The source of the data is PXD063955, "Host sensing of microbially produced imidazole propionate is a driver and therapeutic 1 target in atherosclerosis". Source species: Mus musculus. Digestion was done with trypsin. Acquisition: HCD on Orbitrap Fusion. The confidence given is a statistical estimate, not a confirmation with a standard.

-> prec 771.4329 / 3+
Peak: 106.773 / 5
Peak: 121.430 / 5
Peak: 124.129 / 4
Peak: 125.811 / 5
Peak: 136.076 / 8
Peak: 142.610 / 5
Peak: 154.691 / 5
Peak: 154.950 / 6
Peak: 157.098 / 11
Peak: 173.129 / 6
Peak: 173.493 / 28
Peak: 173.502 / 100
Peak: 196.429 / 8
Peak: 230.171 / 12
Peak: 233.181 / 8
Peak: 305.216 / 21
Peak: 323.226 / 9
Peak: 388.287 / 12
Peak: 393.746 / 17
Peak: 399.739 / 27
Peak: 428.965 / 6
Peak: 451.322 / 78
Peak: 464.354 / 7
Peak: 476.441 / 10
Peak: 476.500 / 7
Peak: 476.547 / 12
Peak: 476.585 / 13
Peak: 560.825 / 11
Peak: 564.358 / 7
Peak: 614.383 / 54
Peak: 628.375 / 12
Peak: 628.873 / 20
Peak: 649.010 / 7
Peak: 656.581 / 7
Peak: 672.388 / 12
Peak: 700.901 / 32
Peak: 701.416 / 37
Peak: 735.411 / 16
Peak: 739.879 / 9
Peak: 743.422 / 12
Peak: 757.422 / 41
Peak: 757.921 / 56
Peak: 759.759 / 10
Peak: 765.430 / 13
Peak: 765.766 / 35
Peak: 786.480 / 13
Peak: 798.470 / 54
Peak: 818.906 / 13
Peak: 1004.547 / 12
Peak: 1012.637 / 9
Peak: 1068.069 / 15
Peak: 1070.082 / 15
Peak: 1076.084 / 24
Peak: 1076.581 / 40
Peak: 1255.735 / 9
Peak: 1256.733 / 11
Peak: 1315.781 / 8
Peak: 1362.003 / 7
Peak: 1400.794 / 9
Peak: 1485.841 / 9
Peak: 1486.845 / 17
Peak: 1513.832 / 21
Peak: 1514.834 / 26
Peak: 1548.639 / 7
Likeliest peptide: (tmtpro)-VRPEIIN(deam)ESGNPSYK(tmtpro) (tentative, 45%); else (tmtpro)-VRPEIINESGNPSYK(tmtpro) at M+1 (tentative, 40%); else (tmtpro)-VRPEIINESGN(deam)PSYK(tmtpro) (doubtful, 5%)
Protein match: Thioredoxin domain-containing protein 12 (Txndc12, Q9CQU0)
Residues: 122-136
Precursor neutral mass: 2311.277 Da
Identified fragments for the leading candidate:
451.322: y1
757.921: b11^2+
798.470: y4
614.383: y2
701.416: y3
765.766: parent-17^3+
700.901: b10^2+
399.739: y4^2+
1514.834: b11
305.216: whole tag
628.873: b8^2+
393.746: b4^2+
765.430: parent-18^3+
786.480: b4
672.388: b9^2+
1256.733: b8
1012.637: b6
1400.794: b10
136.076: imm Y